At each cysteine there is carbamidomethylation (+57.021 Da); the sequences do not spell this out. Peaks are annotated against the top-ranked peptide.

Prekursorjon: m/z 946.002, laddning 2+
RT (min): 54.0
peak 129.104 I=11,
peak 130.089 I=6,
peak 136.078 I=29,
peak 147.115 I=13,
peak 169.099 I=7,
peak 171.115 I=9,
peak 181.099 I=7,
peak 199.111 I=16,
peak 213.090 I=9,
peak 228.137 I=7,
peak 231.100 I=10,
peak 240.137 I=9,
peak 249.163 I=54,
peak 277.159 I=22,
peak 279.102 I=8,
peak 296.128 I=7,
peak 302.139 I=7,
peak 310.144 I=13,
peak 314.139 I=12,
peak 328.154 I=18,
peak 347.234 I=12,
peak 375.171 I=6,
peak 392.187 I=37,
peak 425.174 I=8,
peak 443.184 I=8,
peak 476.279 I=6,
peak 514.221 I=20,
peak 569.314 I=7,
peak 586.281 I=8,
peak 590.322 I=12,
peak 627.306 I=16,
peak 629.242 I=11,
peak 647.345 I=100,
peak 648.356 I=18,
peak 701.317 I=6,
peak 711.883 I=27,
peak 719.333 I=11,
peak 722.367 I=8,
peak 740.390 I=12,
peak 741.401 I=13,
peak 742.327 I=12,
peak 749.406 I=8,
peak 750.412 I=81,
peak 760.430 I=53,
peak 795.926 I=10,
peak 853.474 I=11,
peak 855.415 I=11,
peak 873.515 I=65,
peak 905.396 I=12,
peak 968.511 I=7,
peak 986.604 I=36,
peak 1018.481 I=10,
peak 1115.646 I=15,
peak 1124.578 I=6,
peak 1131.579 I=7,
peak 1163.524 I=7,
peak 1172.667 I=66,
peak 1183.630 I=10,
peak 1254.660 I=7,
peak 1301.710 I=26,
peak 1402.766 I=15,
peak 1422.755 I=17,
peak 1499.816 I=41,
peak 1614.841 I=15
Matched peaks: 129.10: y1-H2O; 130.09: y1-NH3; 136.08: imm Y; 147.12: y1; 171.12: internal IG; 181.10: internal PT-H2O; 199.11: internal PT; 213.09: internal DP; 231.10: internal TE; 249.16: a2; 277.16: b2; 279.10: internal YD; 296.13: internal DPT-H2O; 310.14: internal PTE-H2O; 314.14: internal DPT; 328.15: internal PTE; 347.23: y3; 392.19: b3; 443.18: internal DPTE; 476.28: y4; 514.22: internal PTEGE; 590.32: y5; 627.31: internal PTEGEI; 647.35: y6; 701.32: b6-H2O; 719.33: b6; 741.40: y14-H2O²⁺; 750.41: y14²⁺; 760.43: y7; 873.52: y8; 905.40: b8; 986.60: y9; 1018.48: b9; 1115.65: y10; 1131.58: b10; 1172.67: y11; 1301.71: y12; 1402.77: y13; 1499.82: y14; 1614.84: y15
Candidate: LYDPTEGEILIGNESLK
Assignment confidence: 0.99
Close rivals: none found
Theoretical neutral mass: 1889.9622 Da
Share of listed intensity explained: 79%
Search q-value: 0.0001
Source protein: ABC transporter ATP-binding protein (RAK27_02130, A0AAW9JUZ0)
Species: Carnobacterium maltaromaticum
Measured neutral mass: 1889.989 Da

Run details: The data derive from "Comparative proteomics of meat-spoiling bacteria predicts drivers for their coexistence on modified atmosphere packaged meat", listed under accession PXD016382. Recorded for this sample: material: bacterial cells; medium: meat simulation medium; time: exponential growth phase. For digestion, trypsin was used. Instrument = Q Exactive HF-X; fragmentation = HCD.